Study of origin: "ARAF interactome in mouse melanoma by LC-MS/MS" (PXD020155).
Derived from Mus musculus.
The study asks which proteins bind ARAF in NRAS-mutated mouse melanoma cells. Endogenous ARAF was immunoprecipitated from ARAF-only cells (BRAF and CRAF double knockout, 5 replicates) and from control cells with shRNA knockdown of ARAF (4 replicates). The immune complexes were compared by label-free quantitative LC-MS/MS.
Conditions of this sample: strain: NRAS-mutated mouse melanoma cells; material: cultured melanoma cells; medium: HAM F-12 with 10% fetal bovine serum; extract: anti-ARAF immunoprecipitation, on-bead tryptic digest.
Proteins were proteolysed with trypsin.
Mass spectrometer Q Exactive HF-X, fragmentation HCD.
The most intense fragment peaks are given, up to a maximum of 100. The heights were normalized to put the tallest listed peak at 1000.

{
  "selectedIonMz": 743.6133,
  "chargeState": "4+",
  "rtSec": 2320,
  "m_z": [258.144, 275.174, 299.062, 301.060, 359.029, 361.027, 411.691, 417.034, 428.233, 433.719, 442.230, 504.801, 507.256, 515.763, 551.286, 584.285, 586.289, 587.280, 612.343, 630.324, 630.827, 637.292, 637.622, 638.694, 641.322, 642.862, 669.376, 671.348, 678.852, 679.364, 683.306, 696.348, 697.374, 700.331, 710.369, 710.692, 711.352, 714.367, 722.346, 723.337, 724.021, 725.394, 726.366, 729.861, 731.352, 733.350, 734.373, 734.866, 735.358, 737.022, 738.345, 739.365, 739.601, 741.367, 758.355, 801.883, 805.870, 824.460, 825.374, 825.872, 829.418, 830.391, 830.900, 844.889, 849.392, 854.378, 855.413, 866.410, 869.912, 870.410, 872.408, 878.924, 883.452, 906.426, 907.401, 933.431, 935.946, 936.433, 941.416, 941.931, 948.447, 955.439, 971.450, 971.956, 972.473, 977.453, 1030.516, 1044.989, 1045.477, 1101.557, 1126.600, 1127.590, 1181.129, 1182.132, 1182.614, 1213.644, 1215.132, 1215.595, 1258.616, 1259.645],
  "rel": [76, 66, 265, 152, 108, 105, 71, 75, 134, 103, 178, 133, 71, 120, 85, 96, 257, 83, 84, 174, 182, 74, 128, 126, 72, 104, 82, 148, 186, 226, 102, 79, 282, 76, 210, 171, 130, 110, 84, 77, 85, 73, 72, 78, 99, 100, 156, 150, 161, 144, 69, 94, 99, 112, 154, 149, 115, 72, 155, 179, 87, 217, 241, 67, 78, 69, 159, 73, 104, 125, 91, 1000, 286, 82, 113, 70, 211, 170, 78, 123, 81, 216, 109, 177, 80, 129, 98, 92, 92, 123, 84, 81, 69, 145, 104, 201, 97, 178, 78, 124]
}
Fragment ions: 275.174 = y2, 1126.600 = y10, 729.861 = y13++, 801.883 = y15++, 830.391 = y16++, 878.924 = y17++, 586.289 = y17+++, 935.946 = y18++, 971.450 = y19++, 1044.989 = y20++, 948.447 = y26+++, 584.285 = b5, 697.374 = b6, 883.452 = b7, 442.230 = b7++, 1030.516 = b8, 515.763 = b8++, 1101.557 = b9, 551.286 = b9++, 1215.595 = b10, 971.956 = b18++, 258.144 = y2-NH3, 869.912 = y17-H2O++, 870.410 = y17-NH3++, 679.364 = b6-H2O, 866.410 = b7-NH3, 433.719 = b7-NH3++, 507.256 = b8-NH3++, 805.870 = b15-NH3++, 849.392 = b16-NH3++, 669.376 = a6, 739.365 = prec-NH3++++, 830.900 = y16++ isotope
Potential peptides: {"QGRQNLWFANPGGSNSMPSRTHSSVQK": "very strong"}
Mods: none
Formula: C125H195N43O40S
Theoretical neutral mass: 2970.4267 Da
Precursor error: -0.9 ppm
Matched intensity: 41%
Measured neutral mass: 2970.424 Da
Residues whose order the peaks leave open: G2-N5, G13-S14, N15-M17, S19-V25, Q26-K27